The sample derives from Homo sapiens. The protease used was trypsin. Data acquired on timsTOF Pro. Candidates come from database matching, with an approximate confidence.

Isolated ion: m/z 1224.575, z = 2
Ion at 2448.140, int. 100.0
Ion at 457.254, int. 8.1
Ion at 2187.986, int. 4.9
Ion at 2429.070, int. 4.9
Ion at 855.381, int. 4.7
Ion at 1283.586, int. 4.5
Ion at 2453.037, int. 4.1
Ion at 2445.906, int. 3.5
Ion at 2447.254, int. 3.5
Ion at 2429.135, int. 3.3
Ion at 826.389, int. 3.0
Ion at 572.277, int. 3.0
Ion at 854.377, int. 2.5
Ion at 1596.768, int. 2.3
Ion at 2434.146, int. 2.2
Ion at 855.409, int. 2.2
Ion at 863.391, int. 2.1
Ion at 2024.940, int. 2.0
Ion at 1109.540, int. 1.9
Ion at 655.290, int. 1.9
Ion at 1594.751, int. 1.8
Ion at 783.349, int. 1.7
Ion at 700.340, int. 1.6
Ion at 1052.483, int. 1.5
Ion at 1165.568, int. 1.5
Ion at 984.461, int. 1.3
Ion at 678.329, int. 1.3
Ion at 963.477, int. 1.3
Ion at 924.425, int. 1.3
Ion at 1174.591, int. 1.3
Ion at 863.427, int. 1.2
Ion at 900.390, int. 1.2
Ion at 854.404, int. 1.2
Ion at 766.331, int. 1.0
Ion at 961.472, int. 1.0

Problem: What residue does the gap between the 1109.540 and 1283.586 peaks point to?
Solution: Gap 174.046: cysteine (C) with propionamide, residue mass 174.046.

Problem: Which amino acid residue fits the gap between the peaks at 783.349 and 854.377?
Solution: That is a gap of 71.028, so it matches alanine (A) (residue mass 71.037).

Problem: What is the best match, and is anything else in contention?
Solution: FLYGC(pam)QAPTIC(pam)FVYQDPQGR
Certainty: very high

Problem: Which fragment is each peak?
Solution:
y4	457.254
y5	572.277
b5	655.290
y6	700.340
b6-NH3	766.331
b6	783.349
a7	826.389
b7	854.377
y7	863.391
y16 2+	984.461
b9	1052.483
y9	1109.540
b10	1165.568
y10	1283.586
y13	1594.751
y17	2024.940
y18	2187.986
p	2448.140

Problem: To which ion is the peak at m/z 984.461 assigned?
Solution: Peak at m/z 984.461, assigned y16 2+: the last 16 residues (CQAPTICFVYQDPQGR), charge 2+.

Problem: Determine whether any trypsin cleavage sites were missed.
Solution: Zero missed sites.

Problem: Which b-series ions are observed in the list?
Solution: b5, b6, b7, b9 and b10.